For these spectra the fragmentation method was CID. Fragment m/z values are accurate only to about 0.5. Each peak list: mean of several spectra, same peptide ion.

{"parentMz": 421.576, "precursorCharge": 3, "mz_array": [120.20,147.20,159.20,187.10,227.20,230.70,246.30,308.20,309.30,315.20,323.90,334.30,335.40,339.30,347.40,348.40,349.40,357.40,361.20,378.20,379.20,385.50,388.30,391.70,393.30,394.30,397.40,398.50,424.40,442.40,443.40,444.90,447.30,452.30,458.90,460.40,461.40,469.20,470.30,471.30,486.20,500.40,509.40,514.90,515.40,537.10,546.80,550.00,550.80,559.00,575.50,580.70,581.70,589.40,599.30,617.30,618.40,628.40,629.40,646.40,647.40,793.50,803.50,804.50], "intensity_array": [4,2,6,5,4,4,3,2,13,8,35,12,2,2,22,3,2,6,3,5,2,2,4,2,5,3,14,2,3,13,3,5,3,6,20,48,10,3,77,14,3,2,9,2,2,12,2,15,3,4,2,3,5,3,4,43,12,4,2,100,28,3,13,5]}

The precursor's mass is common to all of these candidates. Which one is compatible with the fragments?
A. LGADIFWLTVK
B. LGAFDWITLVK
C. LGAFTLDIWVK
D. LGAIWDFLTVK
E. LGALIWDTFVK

Option A: LGADIFWLTVK. Matched b and y fragment ions: 15 for A, 7 for B, 4 for C, 8 for D and 6 for E.

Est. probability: 99%
Assigned peaks: 147.20 = y(1), 246.30 = y(2), 347.40 = y(3), 460.40 = y(4), 646.40 = y(5), 323.90 = y(5)^2, 793.50 = y(6), 397.40 = y(6)^2, 575.50 = y(10)^2, 357.40 = b(4), 470.30 = b(5), 617.30 = b(6), 309.30 = b(6)^2, 803.50 = b(7), 458.90 = b(8)^2, 509.40 = b(9)^2, 442.40 = y(4)-H2O, 550.00 = b(10)-H2O^2, 120.20 = imm. F, 159.20 = imm. W, 461.40 = y(4)+i, 471.30 = b(5)+i, 618.40 = b(6)+i, 647.40 = y(5)+i, 804.50 = b(7)+i